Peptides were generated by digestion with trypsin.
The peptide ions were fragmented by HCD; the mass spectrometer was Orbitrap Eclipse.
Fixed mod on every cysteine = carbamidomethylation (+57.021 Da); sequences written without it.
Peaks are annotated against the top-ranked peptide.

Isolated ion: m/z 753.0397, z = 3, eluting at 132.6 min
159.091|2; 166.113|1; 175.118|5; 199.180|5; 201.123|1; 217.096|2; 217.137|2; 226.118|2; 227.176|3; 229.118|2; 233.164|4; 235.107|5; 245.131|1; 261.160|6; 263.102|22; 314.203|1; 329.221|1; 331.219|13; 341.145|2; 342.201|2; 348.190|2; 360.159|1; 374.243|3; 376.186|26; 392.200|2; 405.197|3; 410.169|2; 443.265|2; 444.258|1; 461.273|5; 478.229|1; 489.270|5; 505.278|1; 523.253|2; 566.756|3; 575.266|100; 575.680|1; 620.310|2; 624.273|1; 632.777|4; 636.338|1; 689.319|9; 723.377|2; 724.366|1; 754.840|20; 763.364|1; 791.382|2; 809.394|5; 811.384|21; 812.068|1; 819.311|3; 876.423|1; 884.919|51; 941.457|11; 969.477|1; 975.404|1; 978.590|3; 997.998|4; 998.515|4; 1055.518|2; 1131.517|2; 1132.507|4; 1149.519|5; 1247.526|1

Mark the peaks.
175.12	y1
331.22	y2
166.11	y2²⁺
809.39	y6
405.20	y6²⁺
1149.52	y9
575.27	y9²⁺
632.78	y10²⁺
689.32	y11²⁺
754.84	y12²⁺
811.38	y13²⁺
884.92	y14²⁺
941.46	y15²⁺
998.00	y16²⁺
1055.52	y17²⁺
263.10	b2
376.19	b3
489.27	b4
636.34	b5
791.38	y6-H2O
1131.52	y9-H2O
1132.51	y9-NH3
566.76	y9-NH3²⁺
1247.53	y10-NH3
624.27	y10-NH3²⁺
235.11	a2
348.19	a3
461.27	a4
199.18	int LI-CO
201.12	int DL-CO
217.14	int LM-CO
226.12	int PQ
227.18	int LI
229.12	int DL
233.16	int IF-CO
245.13	int LM
261.16	int IF
341.15	int DPQ
342.20	int DLI
360.16	int MLD
374.24	int LIF
392.20	int FLM

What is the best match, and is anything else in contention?
FDLIFLMLDPQDEAYDRR - 90%